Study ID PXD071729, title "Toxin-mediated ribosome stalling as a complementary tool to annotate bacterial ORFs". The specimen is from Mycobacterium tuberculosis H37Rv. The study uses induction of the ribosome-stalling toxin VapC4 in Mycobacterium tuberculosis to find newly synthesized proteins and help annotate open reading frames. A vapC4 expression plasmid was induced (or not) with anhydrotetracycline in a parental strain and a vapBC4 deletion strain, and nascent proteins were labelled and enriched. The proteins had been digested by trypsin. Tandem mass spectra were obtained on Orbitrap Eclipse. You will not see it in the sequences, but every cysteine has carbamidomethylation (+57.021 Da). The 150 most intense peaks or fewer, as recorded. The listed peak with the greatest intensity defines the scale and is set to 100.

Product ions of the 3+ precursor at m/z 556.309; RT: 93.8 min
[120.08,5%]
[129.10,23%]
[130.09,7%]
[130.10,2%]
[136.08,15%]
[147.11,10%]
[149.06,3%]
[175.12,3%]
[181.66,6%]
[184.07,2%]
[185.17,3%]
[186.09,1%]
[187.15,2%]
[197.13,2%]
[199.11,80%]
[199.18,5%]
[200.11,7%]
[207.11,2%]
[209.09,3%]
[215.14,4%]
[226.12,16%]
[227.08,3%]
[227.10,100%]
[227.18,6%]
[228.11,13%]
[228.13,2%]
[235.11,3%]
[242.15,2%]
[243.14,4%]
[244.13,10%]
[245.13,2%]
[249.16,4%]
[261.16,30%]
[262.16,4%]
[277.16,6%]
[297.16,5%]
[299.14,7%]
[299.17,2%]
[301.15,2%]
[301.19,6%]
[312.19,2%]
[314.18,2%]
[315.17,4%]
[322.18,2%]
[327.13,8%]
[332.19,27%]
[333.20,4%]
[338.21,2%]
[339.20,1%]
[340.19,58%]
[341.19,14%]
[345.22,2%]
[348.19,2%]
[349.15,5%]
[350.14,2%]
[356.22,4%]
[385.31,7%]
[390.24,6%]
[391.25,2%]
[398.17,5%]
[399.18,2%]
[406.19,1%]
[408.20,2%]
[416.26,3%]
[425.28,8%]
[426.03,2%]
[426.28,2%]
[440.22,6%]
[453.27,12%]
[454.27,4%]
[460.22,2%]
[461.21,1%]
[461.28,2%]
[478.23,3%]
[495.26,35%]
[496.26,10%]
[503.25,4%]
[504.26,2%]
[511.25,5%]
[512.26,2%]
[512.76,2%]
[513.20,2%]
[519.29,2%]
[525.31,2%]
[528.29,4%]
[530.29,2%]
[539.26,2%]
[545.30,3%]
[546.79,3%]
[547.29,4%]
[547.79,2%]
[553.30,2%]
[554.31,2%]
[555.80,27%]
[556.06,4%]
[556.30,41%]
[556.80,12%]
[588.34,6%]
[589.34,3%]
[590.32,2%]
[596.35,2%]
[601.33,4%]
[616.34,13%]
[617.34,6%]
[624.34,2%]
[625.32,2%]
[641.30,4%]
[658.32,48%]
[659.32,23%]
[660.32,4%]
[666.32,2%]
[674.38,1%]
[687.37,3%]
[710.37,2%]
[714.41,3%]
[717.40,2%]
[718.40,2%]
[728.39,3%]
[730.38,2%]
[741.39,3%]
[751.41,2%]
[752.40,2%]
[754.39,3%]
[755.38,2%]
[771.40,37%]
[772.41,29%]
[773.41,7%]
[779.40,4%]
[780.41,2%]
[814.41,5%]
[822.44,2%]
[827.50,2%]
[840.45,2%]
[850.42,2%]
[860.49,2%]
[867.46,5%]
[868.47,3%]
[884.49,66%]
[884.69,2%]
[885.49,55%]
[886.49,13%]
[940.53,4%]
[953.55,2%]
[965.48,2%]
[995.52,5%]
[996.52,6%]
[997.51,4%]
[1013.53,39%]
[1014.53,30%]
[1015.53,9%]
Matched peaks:
616.34,y6
617.34,y6+i
940.53,y10
545.30,y5
175.12,y1
416.26,y4
228.13,b3
299.17,b4
First choice: GAVAVLTDPAGVAEIAGR
Estimated probability: 90%
Mods: none | Backbone bonds with an ion: 7 of 17 | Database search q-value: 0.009 | Source protein: UDP-N-acetylmuramoyl-L-alanyl-D-glutamate--2,6-diaminopimelate ligase (murE, P9WJL3) | Protein positions: 99-116 | Protein's organism: Mycobacterium tuberculosis | Neutral mass: 1665.905 Da | Order taken from the database: G1-V3, V5-D8, P9-V12, I15-G17